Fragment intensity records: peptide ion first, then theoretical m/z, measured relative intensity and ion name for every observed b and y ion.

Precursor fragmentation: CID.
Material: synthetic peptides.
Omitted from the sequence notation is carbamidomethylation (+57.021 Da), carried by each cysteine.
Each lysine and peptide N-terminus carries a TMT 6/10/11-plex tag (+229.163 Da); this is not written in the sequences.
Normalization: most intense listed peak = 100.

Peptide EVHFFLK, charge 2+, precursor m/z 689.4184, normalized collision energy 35
359.213 70 b(1)
371.708 1 b(4)++
376.276 57 y(1)
445.242 4 b(5)++
458.281 71 b(2)
460.781 8 y(5)++
489.360 45 y(2)
501.784 2 b(6)++
510.316 9 y(6)++
595.340 62 b(3)
636.428 87 y(3)
742.409 43 b(4)
783.497 85 y(4)
889.477 37 b(5)
920.556 100 y(5)
1002.561 36 b(6)
1019.624 45 y(6)

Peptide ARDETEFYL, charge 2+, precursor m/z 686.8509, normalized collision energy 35
295.165 6 y(2)
301.207 1 b(1)
351.193 4 b(4)++
401.716 4 b(5)++
442.234 1 y(3)
457.308 4 b(2)
466.238 40 b(6)++
536.751 2 y(8)++
539.772 59 b(7)++
571.276 1 y(4)
572.335 18 b(3)
621.304 100 b(8)++
701.378 2 b(4)
801.367 2 y(6)
802.426 3 b(5)
931.468 15 b(6)
1078.537 24 b(7)
1241.600 3 b(8)

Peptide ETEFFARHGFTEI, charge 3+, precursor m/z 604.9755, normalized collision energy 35
362.192 4 y(3)
465.743 2 y(8)++
509.261 10 y(4)
539.277 8 y(9)++
555.793 100 b(7)++
566.282 4 y(5)
589.303 20 b(3)
612.812 8 y(10)++
624.322 24 b(8)++
652.833 33 b(9)++
703.341 4 y(6)
726.367 90 b(10)++
727.857 14 y(12)++
736.371 16 b(4)
776.891 49 b(11)++
841.412 94 b(12)++
859.442 4 y(7)
883.440 4 b(5)
930.479 4 y(8)

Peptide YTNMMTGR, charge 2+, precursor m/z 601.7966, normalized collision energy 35
175.119 9 y(1)
232.140 5 y(2)
298.138 7 y(5)++
333.188 8 y(3)
393.234 37 b(1)
464.229 15 y(4)
494.281 18 b(2)
595.269 18 y(5)
608.324 42 b(3)
709.312 28 y(6)
739.365 100 b(4)
810.360 94 y(7)
870.405 91 b(5)
971.453 50 b(6)
1028.474 46 b(7)

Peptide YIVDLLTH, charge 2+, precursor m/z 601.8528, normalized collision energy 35
257.124 36 y(2)
370.208 8 y(3)
393.234 6 b(1)
483.293 39 y(4)
506.318 10 b(2)
605.386 4 b(3)
697.388 3 y(6)
720.413 100 b(4)
810.472 3 y(7)
833.497 64 b(5)
946.581 90 b(6)
1047.629 90 b(7)

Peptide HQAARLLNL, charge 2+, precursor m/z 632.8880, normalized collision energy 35
246.145 2 y(2)
319.185 2 b(4)++
367.229 16 b(1)
397.235 18 b(5)++
453.777 8 b(6)++
472.313 3 y(4)
495.288 12 b(2)
510.319 28 b(7)++
566.325 9 b(3)
567.341 100 b(8)++
628.414 2 y(5)
637.362 4 b(4)
699.451 7 y(6)
770.488 16 y(7)
793.463 2 b(5)
898.547 30 y(8)
906.547 1 b(6)
1019.631 4 b(7)

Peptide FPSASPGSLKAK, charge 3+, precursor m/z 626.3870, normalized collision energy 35
376.276 7 y(1)
377.239 35 b(1)
402.789 4 y(3)++
447.313 8 y(2)
459.331 4 y(4)++
502.847 4 y(5)++
531.358 2 y(6)++
561.323 2 b(3)
579.884 33 y(7)++
632.361 2 b(4)
658.919 5 y(9)++
702.435 6 y(10)++
715.924 11 b(10)++
719.393 7 b(5)
750.961 100 y(11)++
751.443 92 b(11)++
804.571 4 y(3)
917.655 1 y(4)
960.499 1 b(8)
1004.687 1 y(5)
1061.708 1 y(6)
1073.583 1 b(9)
1158.761 5 y(7)

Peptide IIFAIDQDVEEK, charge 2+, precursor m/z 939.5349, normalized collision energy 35
343.254 38 b(1)
376.276 22 y(1)
456.338 46 b(2)
505.318 26 y(2)
602.817 5 y(8)++
603.407 52 b(3)
634.361 22 y(3)
674.444 73 b(4)
733.429 75 y(4)
787.528 43 b(5)
848.456 21 y(5)
902.555 100 b(6)
976.515 63 y(6)
1030.613 14 b(7)
1091.542 75 y(7)
1145.640 58 b(8)
1204.626 49 y(8)
1244.709 15 b(9)
1275.663 52 y(9)
1373.751 18 b(10)
1422.731 60 y(10)
1502.794 16 b(11)
1535.815 50 y(11)

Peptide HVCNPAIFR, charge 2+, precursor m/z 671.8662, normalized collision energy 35
322.187 4 y(2)
359.206 1 y(6)++
367.229 59 b(1)
370.689 25 b(4)++
419.216 39 b(5)++
435.271 3 y(3)
439.221 1 y(7)++
454.734 51 b(6)++
466.298 38 b(2)
488.755 2 y(8)++
506.309 2 y(4)
511.276 11 b(7)++
584.810 5 b(8)++
603.361 31 y(5)
626.328 27 b(3)
717.404 15 y(6)
740.371 40 b(4)
837.424 3 b(5)
877.435 73 y(7)
908.461 23 b(6)
976.503 100 y(8)
1021.545 35 b(7)
1168.614 28 b(8)

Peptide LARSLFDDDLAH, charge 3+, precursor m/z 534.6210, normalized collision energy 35
156.077 4 y(1)
227.114 2 y(2)
340.198 2 y(3)
455.225 2 y(4)
459.292 1 b(6)++
516.806 15 b(7)++
570.252 3 y(5)
574.319 11 b(8)++
631.833 40 b(9)++
688.375 32 b(10)++
723.893 100 b(11)++

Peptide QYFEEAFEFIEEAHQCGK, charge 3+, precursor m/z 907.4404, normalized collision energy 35
358.229 14 b(1)
361.197 3 y(4)++
376.276 34 y(1)
429.726 19 y(5)++
433.297 36 y(2)
465.245 9 y(6)++
521.292 12 b(2)
529.766 14 y(7)++
593.328 70 y(3)
594.287 23 y(8)++
650.829 9 y(9)++
668.361 22 b(3)
721.386 89 y(4)
724.364 25 y(10)++
788.885 22 y(11)++
797.403 33 b(4)
858.445 100 y(5)
862.419 16 y(12)++
897.938 64 y(13)++
926.446 30 b(5)
929.482 28 y(6)
962.459 12 y(14)++
997.483 61 b(6)
1000.467 41 b(14)++
1026.980 11 y(15)++
1058.525 27 y(7)
1064.497 73 b(15)++
1100.515 16 y(16)++
1144.551 39 b(7)
1173.023 19 b(17)++
1182.046 20 y(17)++
1187.568 34 y(8)
1273.594 47 b(8)
1300.652 20 y(9)
1420.662 27 b(9)
1447.720 6 y(10)
1533.746 20 b(10)
1576.763 5 y(11)
1662.789 11 b(11)
1723.831 3 y(12)
1791.832 14 b(12)
1862.869 19 b(13)

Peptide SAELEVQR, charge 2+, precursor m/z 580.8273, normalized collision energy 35
175.119 11 y(1)
303.178 3 y(2)
317.202 9 b(1)
388.239 7 b(2)
402.246 48 y(3)
517.282 42 b(3)
531.289 6 y(4)
630.366 24 b(4)
644.373 32 y(5)
759.409 100 b(5)
773.415 8 y(6)
844.452 16 y(7)
858.477 37 b(6)
986.536 27 b(7)

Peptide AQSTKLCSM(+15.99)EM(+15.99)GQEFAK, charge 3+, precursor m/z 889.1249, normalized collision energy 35
376.276 3 y(1)
447.313 3 y(2)
487.805 1 b(5)++
544.347 1 b(6)++
594.381 4 y(3)
624.363 2 b(7)++
667.879 2 b(8)++
709.828 1 y(10)++
723.424 3 y(4)
741.396 1 b(9)++
805.918 5 b(10)++
846.386 100 y(12)++
879.435 1 b(11)++
908.504 6 y(6)
971.975 3 b(13)++
1036.497 2 b(14)++
1055.539 2 y(7)
1087.688 2 b(6)
1110.031 2 b(15)++
1145.550 1 b(16)++

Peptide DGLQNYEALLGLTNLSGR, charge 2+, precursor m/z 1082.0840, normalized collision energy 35
319.172 2 y(3)
345.197 30 b(1)
402.219 16 b(2)
432.257 5 y(4)
515.303 29 b(3)
546.299 9 y(5)
622.354 1 y(12)++
643.361 44 b(4)
647.347 24 y(6)
757.404 47 b(5)
760.431 17 y(7)
760.907 3 y(14)++
817.453 100 y(8)
881.478 2 y(16)++
920.468 33 b(6)
930.537 51 y(9)
1043.621 32 y(10)
1049.510 72 b(7)
1114.658 62 y(11)
1120.547 56 b(8)
1233.631 67 b(9)
1243.700 35 y(12)
1346.715 55 b(10)
1403.737 24 b(11)
1406.764 42 y(13)
1516.821 19 b(12)
1520.807 42 y(14)
1617.869 11 b(13)
1648.865 24 y(15)
1731.911 7 b(14)
1761.949 7 y(16)
1818.971 59 y(17)
1844.996 9 b(15)
1932.028 5 b(16)
1989.049 18 b(17)